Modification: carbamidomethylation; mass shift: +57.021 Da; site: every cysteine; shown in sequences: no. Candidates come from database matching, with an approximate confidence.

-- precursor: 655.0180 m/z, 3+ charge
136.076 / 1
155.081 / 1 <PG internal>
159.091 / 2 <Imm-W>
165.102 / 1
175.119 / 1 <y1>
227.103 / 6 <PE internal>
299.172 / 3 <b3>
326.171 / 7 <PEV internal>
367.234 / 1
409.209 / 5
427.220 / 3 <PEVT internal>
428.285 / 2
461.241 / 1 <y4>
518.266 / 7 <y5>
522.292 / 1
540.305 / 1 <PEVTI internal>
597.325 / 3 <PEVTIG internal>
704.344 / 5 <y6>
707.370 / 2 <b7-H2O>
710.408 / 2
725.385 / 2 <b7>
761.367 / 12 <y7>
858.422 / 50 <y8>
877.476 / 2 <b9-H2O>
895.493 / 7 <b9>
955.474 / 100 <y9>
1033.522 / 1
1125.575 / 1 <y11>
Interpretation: IGQPEVTIGIPPGWGGTQR (0.99)
Modifications: none; Intensity explained: 94%; Precursor neutral mass: 1962.032 Da

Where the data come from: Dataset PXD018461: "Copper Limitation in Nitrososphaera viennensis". In terms of species, the sample is from Nitrososphaera viennensis EN76. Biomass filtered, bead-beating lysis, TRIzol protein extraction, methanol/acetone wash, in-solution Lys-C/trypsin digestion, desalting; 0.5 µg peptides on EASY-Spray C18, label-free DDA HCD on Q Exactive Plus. Sample conditions: strain: EN76; material: cells; treatment: copper limitation (TETA chelator); time: 13 days; extract: TRIzol protein extract. For digestion, trypsin was used. Spectra were acquired on Q Exactive Plus. The software merged each recognised isotope cluster into one peak at charge 1.